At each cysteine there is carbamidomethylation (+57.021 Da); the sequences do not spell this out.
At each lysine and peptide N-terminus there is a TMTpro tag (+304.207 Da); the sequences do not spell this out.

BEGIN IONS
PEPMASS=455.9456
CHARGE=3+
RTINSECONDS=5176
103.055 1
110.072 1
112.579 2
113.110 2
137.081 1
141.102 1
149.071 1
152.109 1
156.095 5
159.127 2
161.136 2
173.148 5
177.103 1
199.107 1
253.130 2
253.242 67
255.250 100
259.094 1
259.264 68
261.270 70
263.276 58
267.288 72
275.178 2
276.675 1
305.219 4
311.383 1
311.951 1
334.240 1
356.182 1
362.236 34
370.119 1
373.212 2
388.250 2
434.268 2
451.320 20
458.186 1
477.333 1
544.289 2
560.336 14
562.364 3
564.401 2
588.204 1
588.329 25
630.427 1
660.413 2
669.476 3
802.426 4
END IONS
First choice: GPEVDIK
Estimated confidence: low
Other candidates: GPEVDLK - low
Mass alone cannot separate the I and L versions.
Observed mass: 1364.815 Da
Ion assignments (first sequence):
a1	334.24
b1	362.24
y1	451.32
a3	560.34
y2	564.40
b3	588.33
b5	802.43

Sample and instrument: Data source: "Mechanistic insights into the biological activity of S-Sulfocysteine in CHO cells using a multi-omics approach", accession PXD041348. Derived from Cricetulus griseus. Recorded for this sample: run type: fraction series; strain: CHO-K1 GS; material: cells; extract: tryptic peptides, high pH reversed-phase fraction; fraction: fraction 2. The proteins underwent trypsin digestion. Spectra from timsTOF Pro.